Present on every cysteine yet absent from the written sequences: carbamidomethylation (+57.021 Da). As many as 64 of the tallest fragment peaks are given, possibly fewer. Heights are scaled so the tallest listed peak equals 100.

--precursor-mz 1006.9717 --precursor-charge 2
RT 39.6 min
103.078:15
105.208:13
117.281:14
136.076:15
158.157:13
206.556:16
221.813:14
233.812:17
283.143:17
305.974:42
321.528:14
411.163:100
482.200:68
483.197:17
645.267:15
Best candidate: (pyro)-QANGGAYQKPTKQEEFYA
Reliability: 0.60
Neutral mass: 2011.929 Da
Ions assigned: imm(Y) (136.076), b5 (411.163), b6 (482.200), b7 (645.267)

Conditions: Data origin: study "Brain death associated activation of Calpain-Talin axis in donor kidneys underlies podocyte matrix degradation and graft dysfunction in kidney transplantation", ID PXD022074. The sample was sourced from Homo sapiens. The sample: run type: fraction series; material: kidney cortex biopsy, pooled; fraction: gel slice 05. The proteins were cleaved with trypsin. Measurements were performed with Q Exactive HF as the instrument.